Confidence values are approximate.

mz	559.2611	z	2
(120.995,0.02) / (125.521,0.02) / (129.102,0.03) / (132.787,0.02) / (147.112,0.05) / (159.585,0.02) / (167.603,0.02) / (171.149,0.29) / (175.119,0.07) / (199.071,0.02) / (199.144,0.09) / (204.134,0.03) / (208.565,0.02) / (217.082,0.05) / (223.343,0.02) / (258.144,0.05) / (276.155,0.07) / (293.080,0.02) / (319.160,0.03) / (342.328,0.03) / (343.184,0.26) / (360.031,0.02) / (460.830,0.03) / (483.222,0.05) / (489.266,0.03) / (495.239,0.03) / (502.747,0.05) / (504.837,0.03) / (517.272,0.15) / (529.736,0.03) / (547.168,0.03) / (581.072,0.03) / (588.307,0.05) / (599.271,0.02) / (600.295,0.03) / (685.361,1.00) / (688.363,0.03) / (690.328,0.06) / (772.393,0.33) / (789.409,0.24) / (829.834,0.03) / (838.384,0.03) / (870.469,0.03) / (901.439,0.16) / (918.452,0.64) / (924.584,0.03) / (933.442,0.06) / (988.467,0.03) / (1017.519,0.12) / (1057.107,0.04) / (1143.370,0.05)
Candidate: ESESPANIDR
ID confidence: 99%
Modifications: none | Theoretical neutral mass: 1116.5047 Da | Bond coverage: 7 of 9 | Precursor neutral mass: 1116.508 Da
Annotation:
175.119	y1
199.071	b2-H2O
217.082	b2
343.184	y6^2
517.272	y4
588.307	y5
685.361	y6
772.393	y7
901.439	y8
988.467	y9

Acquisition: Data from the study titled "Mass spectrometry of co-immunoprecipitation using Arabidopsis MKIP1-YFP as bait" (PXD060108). Species: Arabidopsis thaliana. Recorded for this sample: strain: Col-0; extract: anti-YFP co-immunoprecipitate. Proteins were proteolysed with trypsin. Acquisition was done on Q Exactive. Where isotope peaks gave a fragment's charge, it was converted to its singly charged m/z.